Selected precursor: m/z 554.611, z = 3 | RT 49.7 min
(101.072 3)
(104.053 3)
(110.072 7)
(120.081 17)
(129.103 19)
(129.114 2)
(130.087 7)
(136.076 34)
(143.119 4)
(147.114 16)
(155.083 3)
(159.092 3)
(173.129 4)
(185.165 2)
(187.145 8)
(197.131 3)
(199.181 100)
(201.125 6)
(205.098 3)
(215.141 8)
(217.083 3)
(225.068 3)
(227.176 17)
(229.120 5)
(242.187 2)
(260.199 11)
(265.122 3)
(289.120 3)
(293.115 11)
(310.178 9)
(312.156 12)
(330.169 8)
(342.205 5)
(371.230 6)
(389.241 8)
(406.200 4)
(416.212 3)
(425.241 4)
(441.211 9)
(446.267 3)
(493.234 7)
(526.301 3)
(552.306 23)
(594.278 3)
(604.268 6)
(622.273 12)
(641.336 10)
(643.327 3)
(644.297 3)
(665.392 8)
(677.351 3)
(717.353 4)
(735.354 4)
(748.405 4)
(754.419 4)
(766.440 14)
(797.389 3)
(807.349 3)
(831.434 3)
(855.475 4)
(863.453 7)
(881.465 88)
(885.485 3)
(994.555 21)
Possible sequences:
1. KDIDN(deam)GYTLSLMYK - very likely
Modifications: deamidation on N5
Elemental formula: C74H116N16O25S
Calculated mass: 1660.8018 Da
Matched intensity: 19%
Precursor neutral mass: 1660.811 Da
Order not fixed by the main ion series: K1-G6, S10-L11
Peak annotations: 147.114 = y1 +K, 310.178 = y2 +Y, 441.211 = y3 +M, 641.336 = y5 +SL, 754.419 = y6 +L, 855.475 = y7 +T, 644.297 = b6, 807.349 = b7 +Y, 129.103 = y1-H2O, 130.087 = y1-NH3, 104.053 = M immonium, 136.076 = Y immonium

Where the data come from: The sample was taken from Saccharomyces cerevisiae. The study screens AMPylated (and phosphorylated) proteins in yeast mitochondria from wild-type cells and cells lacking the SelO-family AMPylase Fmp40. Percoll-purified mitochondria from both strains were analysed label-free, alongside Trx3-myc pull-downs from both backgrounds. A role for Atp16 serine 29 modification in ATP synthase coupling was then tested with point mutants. Sample details: material: mitochondria; genotype: fmp40 deletion; method: Orbitrap Exploris 480, DDA positive mode. Enzymatic digestion was performed using trypsin. The spectra were recorded with HCD fragmentation.